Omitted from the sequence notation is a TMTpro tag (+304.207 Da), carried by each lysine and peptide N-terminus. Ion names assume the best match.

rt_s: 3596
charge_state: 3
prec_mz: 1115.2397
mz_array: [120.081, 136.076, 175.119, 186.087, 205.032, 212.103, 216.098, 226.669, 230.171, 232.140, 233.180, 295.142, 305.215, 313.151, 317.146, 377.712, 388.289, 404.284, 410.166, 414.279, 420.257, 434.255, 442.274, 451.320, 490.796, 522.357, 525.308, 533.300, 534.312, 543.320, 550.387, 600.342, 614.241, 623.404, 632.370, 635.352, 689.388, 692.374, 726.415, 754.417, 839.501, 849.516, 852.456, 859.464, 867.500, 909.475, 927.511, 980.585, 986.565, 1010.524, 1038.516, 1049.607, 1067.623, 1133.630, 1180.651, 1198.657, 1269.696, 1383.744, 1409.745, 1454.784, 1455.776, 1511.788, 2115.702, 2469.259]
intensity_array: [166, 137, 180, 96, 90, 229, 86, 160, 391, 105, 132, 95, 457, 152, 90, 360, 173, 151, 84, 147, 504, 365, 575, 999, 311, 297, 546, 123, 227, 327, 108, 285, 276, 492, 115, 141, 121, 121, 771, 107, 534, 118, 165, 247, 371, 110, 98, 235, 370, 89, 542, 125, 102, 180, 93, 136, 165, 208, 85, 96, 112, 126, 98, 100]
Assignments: 120.081: immonium F, 186.087: internal AN, 212.103: internal PN, 216.098: internal NT, 295.142: internal FF, 305.215: intact tag, 313.151: internal PNT, 377.712: b5++, 414.279: a1, 420.257: y5++, 434.255: b6++, 442.274: b1, 451.320: y1, 490.796: b7++, 522.357: y2, 525.308: b2-H2O, 534.312: b8++, 543.320: b2, 600.342: b3, 623.404: y3, 635.352: b10++, 692.374: b11++, 726.415: y4, 754.417: b5, 839.501: y5, 867.500: b6, 980.585: b7, 986.565: y6, 1049.607: b8-H2O, 1067.623: b8, 1133.630: y7, 1180.651: b9-H2O, 1198.657: b9, 1269.696: b10, 1383.744: b11, 1454.784: b12, 1455.776: b12 13C, 1511.788: b13
Suggested sequence: HTGPGILSMANAGPNTN[Deamidated]GSQFFICTAK, probability 55%; HTGPGILSMANAGPNTNGSQFFICTAK isolated at M+1, probability 15%; HTGPGILSMANAGPN[Deamidated]TNGSQFFICTAK, probability 15%
The 1 Da shift has two readings: isotope or deamidation.
Protein match: Peptidyl-prolyl cis-trans isomerase A (PPIA, P62937)
Location: 92-118
Taxon: Homo sapiens

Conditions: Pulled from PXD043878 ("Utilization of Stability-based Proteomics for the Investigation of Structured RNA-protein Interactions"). Sample from Homo sapiens. Proteolysis: trypsin. Recorded with HCD fragmentation (instrument: Orbitrap Exploris 480).